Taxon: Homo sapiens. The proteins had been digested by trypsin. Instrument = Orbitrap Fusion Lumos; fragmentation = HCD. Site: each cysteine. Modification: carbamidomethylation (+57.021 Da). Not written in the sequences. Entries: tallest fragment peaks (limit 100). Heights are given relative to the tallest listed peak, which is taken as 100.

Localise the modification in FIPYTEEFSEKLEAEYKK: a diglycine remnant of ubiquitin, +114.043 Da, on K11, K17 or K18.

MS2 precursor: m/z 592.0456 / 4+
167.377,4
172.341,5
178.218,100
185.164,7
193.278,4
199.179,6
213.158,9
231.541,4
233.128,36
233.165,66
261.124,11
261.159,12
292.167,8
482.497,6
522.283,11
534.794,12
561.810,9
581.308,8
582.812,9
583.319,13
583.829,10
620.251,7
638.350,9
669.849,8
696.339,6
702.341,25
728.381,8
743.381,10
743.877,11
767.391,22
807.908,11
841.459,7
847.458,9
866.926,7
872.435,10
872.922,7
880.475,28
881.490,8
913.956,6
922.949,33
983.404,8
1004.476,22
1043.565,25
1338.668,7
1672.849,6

The modification is located at K11, i.e. FIPYTEEFSEK[GG]LEAEYKK. For y5 at 638.350, y6 at 767.391 and y7 at 880.475, K11 gives a match and placement on K17 gives none. The ion evidence from y5 at 638.350, y6 at 767.391 and y7 at 880.475 matches a modified K11 and not a modification on K18.

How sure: almost certain, 99%
Peak annotations: internal PY-CO (233.128), a2 (233.165), internal PY (261.124), b2 (261.159), internal YK (292.167), y8^2+ (561.810), internal PYTEE (620.251), y5 (638.350), y10^2+ (669.849), y16^3+ (702.341), y11^2+ (743.381), y11^2+ iso1 (743.877), y6 (767.391), y12^2+ (807.908), y7 (880.475), y14^2+ (922.949), y15^2+ (1004.476)